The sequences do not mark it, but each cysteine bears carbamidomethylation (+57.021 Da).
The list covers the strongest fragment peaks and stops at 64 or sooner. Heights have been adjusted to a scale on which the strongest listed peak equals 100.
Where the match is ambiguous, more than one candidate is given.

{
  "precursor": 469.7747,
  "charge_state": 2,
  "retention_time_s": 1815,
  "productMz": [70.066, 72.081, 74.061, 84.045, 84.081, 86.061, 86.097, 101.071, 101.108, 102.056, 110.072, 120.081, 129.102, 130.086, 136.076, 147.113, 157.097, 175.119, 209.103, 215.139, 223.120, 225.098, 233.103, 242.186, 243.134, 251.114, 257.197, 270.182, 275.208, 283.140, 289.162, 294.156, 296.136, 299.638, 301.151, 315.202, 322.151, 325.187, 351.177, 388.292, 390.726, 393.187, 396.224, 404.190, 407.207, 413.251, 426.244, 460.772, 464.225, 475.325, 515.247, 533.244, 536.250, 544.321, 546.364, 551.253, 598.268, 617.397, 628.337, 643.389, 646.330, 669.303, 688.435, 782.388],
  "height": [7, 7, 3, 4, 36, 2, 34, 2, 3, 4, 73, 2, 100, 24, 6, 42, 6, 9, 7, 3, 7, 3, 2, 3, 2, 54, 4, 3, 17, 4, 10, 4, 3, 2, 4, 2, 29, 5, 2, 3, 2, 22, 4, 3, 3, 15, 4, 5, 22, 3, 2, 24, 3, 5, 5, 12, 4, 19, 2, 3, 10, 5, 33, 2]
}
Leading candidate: (+42.01)-AHAAASIKK
Reliability: 99%
Modifications: acetylation on the N-terminus
Molecular formula: C41H71N13O12
Explained intensity: 83%
Backbone bonds with an ion: 8 of 8
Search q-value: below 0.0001
Source protein: Isoform 7 of Ankyrin-2 (Ank2, Q8C8R3-7)
Organism: Mus musculus
Neutral mass: 937.535 Da
Assignments: y(1)-H2O (129.102), Imm-H (110.072), b(2) (251.114), y(1) (147.113), Imm-K-NH3 (84.081), Imm-L/I (86.097), y(7) (688.435), b(3) (322.151), y(1)-NH3 (130.086), b(6)-H2O (533.244), b(4) (393.187), b(5) (464.225), y(6) (617.397), y(2) (275.208), y(8)^2 (413.251), b(6) (551.253), b(7)-H2O (646.330), internal HA (209.103), a(2) (223.120), parent-H2O^2 (460.772), y(5) (546.364), y(2)-H2O (257.197), a(3) (294.156), internal AAAS (301.151), internal IK (242.186), y(4) (475.325), Imm-K (101.108), y(3) (388.292), internal HAAA (351.177), b(2)-H2O (233.103), a(1) (86.061)

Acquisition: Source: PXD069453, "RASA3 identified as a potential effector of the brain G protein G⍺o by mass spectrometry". Sample organism: Mus musculus. Sample conditions: material: whole brain lysate immunoprecipitate; treatment: anti-Gαo IP, GDP; dose: 100 µM nucleotide; extract: gel plug in-gel tryptic digest. Enzyme: trypsin. MS used: Q Exactive Plus.